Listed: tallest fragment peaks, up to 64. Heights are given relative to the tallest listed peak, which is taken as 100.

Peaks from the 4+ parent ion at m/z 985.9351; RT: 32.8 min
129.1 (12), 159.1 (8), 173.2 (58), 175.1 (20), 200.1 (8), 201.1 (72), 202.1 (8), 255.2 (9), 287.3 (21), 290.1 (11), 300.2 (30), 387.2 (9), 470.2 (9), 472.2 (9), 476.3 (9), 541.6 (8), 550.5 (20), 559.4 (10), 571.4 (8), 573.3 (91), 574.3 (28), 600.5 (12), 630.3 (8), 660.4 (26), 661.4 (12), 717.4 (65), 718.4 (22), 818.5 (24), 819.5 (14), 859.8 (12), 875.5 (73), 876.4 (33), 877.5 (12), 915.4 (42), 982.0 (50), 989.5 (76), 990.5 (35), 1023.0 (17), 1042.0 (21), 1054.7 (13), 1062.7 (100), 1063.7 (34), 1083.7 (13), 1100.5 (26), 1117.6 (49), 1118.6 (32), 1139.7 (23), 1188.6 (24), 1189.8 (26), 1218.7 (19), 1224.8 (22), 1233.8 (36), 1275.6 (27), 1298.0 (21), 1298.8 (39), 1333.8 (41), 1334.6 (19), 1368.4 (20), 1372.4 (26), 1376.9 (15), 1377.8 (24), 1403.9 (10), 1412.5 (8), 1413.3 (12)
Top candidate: SLVSTTSSSGSSRDSHSAMEEPTGSEASAQNGTGSPWDR (0.99)
Formula: C156H246N50O68S | Monoisotopic mass: 3939.7049 Da | Precursor error: +1.6 ppm | Share of listed intensity explained: 70% | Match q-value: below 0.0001 | Observed mass: 3939.711 Da | Residues the ladder does not order: S1-L2, T5-S12, R13-S17, A18-E21, P22-S25
Fragment ions: y1 +R = 175.1, y2 +D = 290.1, y3 +W = 476.3, y4 +P = 573.3, y4++ = 287.3, y5 +S = 660.4, y6 +G = 717.4, y7 +T = 818.5, y8 +G = 875.5, y9 +N = 989.5, y10 +Q = 1117.6, y10++ = 559.4, y11 +A = 1188.6, y12 +S = 1275.6, y22++ = 1139.7, b2 +SL = 201.1, b3 +V = 300.2, b4 +S = 387.2, b12++ = 541.6, b21++ = 1062.7, b25++ = 1233.8, b26++ +E = 1298.0, b27++ +A = 1333.8, b31+++ = 1023.0, b32+++ +G = 1042.0, y10-NH3 = 1100.5, b6-H2O = 571.4, b29-H2O++ = 1403.9, a2 = 173.2, W immonium = 159.1, y4 13C = 574.3, y5 13C = 661.4, y6 13C = 718.4, y7 13C = 819.5, y8 13C = 876.4, y9 13C = 990.5, y10 13C = 1118.6

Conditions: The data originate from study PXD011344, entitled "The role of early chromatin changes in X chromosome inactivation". Sample: Mus musculus. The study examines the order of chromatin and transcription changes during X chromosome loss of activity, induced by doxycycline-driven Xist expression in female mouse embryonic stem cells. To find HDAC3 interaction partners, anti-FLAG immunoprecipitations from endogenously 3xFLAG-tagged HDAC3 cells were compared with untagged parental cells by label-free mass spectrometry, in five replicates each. Sample conditions: strain: TX1072 female embryonic stem cell line or derived clone; material: embryonic stem cell nuclear extract; extract: anti-FLAG immunoprecipitation, on-bead digest. Digestion protease: trypsin. The fragmentation method was HCD, and the measurements were made on Orbitrap Fusion. Fragment tolerance: 0.5 m/z.